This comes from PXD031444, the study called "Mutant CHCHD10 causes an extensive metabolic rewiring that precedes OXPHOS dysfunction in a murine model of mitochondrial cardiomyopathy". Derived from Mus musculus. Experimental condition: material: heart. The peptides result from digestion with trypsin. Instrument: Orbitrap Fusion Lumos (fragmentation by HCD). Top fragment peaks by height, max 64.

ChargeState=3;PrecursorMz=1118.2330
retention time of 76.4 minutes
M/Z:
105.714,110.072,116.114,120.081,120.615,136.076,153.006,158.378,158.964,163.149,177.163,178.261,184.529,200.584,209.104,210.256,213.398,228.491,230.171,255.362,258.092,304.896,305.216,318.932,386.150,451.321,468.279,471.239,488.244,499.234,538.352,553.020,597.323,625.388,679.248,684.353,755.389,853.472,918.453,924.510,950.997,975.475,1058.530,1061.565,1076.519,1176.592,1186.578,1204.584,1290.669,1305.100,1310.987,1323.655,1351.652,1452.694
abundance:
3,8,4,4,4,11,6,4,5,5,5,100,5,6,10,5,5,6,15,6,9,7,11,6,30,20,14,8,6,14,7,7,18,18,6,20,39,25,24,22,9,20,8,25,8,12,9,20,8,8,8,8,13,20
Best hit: [TMTpro]-YESAYGTQFTPC[Carbamidomethyl]QLLLDHANNSSK[TMTpro], 99%
Elemental formula: C135[13C]14H228N34[15N]4O47S
Precursor mass error: +2.4 ppm
Intensity explained: 63%
Bonds covered: 17 of 23
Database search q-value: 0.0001
Protein: Trifunctional enzyme subunit alpha, mitochondrial (Hadha, Q8BMS1)
Position in protein: 736-759
Species: Mus musculus
Precursor neutral mass: 3351.677 Da
Peak annotations: [(451.321, "y1 +K[TMTpro]"), (538.352, "y2 +S"), (625.388, "y3 +S"), (853.472, "y5 +NN"), (924.510, "y6 +A"), (1061.565, "y7 +H"), (1176.592, "y8 +D"), (950.997, "y14^2+"), (468.279, "b1 +[TMTpro]-Y"), (597.323, "b2 +E"), (684.353, "b3 +S"), (755.389, "b4 +A"), (918.453, "b5 +Y"), (975.475, "b6 +G"), (1076.519, "b7 +T"), (1204.584, "b8 +Q"), (1351.652, "b9 +F"), (1452.694, "b10 +T"), (1186.578, "b8-H2O"), (1323.655, "a9"), (209.104, "int. HA"), (258.092, "int. PC[Carbamidomethyl]"), (386.150, "int. PC[Carbamidomethyl]Q"), (499.234, "int. PC[Carbamidomethyl]QL"), (110.072, "imm(H)"), (120.081, "imm(F)"), (136.076, "imm(Y)"), (305.216, "cleaved tag")]